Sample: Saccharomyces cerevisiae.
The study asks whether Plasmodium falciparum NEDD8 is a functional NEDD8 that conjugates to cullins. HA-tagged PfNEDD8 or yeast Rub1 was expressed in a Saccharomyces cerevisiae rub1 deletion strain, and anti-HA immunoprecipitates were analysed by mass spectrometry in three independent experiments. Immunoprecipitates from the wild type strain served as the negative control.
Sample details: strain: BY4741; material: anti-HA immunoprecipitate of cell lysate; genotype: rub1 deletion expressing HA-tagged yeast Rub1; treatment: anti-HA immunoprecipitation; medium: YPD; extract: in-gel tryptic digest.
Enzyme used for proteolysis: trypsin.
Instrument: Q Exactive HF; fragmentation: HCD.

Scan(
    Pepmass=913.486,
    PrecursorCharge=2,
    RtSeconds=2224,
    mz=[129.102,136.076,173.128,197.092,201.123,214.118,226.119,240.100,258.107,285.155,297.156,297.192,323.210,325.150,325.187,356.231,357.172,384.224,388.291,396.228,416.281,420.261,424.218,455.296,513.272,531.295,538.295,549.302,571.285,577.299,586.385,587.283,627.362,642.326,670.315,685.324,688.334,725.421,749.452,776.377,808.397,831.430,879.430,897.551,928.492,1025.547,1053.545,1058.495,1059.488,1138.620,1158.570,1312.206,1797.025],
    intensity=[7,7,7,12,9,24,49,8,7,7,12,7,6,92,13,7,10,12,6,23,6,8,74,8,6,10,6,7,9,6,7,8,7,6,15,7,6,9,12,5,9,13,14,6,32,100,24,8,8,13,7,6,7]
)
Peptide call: [+27.9949]-APQVYTIPPPKEQMAK, high, 90%
Theoretical neutral mass: 1824.9444 Da
Explained intensity: 64%
Order taken from the database: A1-P2, P10-K16
Labelled peaks: y1-H2O+ 129.102 | immonium Y 136.076 | b2+ 197.092 | y2-NH3+ 201.123 | internal PQ 226.119 | internal EQ-H2O 240.100 | internal EQ 258.107 | a3+ 297.156 | internal PPK 323.210 | b3+ 325.150 | internal PQV 325.187 | internal PPPK 420.261 | b4+ 424.218 | y9++ 513.272 | internal PPPKE 549.302 | b5+ 587.283 | b6-H2O+ 670.315 | b6+ 688.334 | y7+ 831.430 | y8+ 928.492 | y9+ 1025.547 | y10+ 1138.620